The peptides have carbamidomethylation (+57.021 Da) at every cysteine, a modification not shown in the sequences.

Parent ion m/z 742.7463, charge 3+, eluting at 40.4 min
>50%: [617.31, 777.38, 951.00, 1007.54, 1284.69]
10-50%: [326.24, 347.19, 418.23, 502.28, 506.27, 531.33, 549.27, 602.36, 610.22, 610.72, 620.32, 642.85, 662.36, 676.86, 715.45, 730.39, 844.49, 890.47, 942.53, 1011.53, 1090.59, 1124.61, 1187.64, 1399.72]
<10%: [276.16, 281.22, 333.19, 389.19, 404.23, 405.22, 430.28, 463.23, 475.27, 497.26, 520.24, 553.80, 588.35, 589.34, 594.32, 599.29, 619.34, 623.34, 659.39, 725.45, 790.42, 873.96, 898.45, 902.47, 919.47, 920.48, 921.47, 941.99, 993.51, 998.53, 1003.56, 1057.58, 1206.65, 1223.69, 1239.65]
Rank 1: LVLPGPHLDPPSLLDLMAAEK
Match confidence: very high, 99%
PTMs: none
Calculated mass: 2225.2130 Da
Explained intensity: 61%
Bond coverage: 16 of 20
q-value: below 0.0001
Protein's organism: Myxococcus xanthus
Neutral mass: 2225.217 Da
Residues whose order the peaks leave open: L1-V2, P6-L8, E20-K21
Peak identities: 276.16 (y2 +EK) | 347.19 (y3 +A) | 418.23 (y4 +A) | 549.27 (y5 +M) | 662.36 (y6 +L) | 777.38 (y7 +D) | 389.19 (y7++) | 890.47 (y8 +L) | 502.28 (y9++ +L) | 1090.59 (y10 +S) | 1187.64 (y11 +P) | 1284.69 (y12 +P) | 642.85 (y12++) | 1399.72 (y13 +D) | 873.96 (y16++ +PHL) | 902.47 (y17++ +G) | 951.00 (y18++ +P) | 1007.54 (y19++ +L) | 326.24 (b3 +LVL) | 1223.69 (b12) | 941.99 (y18-H2O++) | 998.53 (y19-H2O++) | 405.22 (internal GPHL) | 617.31 (internal PGPHLD) | 623.34 (internal PPSLLD)
Likely also present: VLIVDDVASSGDTLELATALAR (3+, m/z 743.74): 430.28 (y4) | 531.33 (y5) | 602.36 (y6) | 715.45 (y7) | 844.49 (y8)

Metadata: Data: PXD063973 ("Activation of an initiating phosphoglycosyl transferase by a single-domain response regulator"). Derived from Myxococcus xanthus DK 1622. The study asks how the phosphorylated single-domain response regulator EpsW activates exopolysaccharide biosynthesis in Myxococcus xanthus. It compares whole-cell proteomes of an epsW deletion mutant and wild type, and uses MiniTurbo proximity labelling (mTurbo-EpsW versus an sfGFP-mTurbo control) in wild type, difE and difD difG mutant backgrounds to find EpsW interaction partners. Sample details: strain: DK1622 background; material: cells. The digesting enzyme was trypsin. Fragment spectra were generated by HCD and measured on Orbitrap Exploris 480.